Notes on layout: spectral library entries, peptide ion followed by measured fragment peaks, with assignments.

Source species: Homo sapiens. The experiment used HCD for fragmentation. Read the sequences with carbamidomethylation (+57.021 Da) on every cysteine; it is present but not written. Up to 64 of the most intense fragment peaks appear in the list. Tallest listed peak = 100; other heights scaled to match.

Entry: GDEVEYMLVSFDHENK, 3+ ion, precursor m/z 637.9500
- 127.051 (31.9)
- 129.103 (8.2) y1-H2O
- 136.076 (9.9) immonium Y
- 145.061 (19.1) a2
- 147.113 (7.1) y1
- 173.056 (64.9) b2
- 183.114 (11.2)
- 201.124 (16.3) internal EV-CO
- 211.109 (6.3) internal EV-H2O
- 217.083 (4.1) internal DE-CO
- 229.119 (22.2) internal EV
- 245.078 (7.6) internal DE
- 245.133 (3.9) internal ML
- 261.157 (10.6) y2
- 265.119 (7.6) internal EY-CO
- 267.117 (6.3) internal YM-CO
- 274.104 (4.6) a3
- 284.089 (7.0) b3-H2O
- 293.114 (13.0) internal EY
- 295.113 (10.0) internal YM
- 302.099 (71.8) b3
- 337.152 (7.8)
- 340.152 (4.7)
- 355.162 (28.0)
- 373.171 (11.3) y3-NH3
- 383.156 (9.1) b4-H2O
- 390.199 (3.9) y3
- 392.183 (7.1) internal VEY
- 401.168 (14.7) b4
- 406.145 (8.0) internal EYM-H2O
- 408.197 (7.9) internal YML
- 424.155 (14.8) internal EYM
- 438.697 (12.3) y7++
- 470.588 (5.8)
- 488.233 (9.3) y8++
- 503.215 (6.6)
- 519.227 (6.2)
- 527.261 (8.8) y4
- 537.239 (8.3) internal EYML
- 544.774 (24.0) y9++
- 610.295 (26.6) y10++
- 631.949 (10.8) prec-H2O+++
- 636.314 (8.2)
- 642.286 (6.9) y5
- 691.826 (54.8) y11++
- 693.346 (4.2)
- 704.879 (8.9)
- 705.382 (10.3)
- 735.372 (3.9)
- 747.343 (23.8) y12-H2O++
- 756.348 (100.0) y12++
- 775.747 (15.3)
- 789.354 (9.8) y6
- 805.883 (54.1) y13++
- 818.757 (5.7)
- 859.366 (5.1) y7-NH3
- 861.395 (9.1) y14-H2O++
- 861.898 (10.9) y14-NH3++
- 870.404 (23.2) y14++
- 876.387 (57.5) y7
- 899.940 (4.6)
- 975.457 (33.8) y8
- 1088.541 (19.2) y9
- 1219.584 (8.4) y10
Match probability: 90%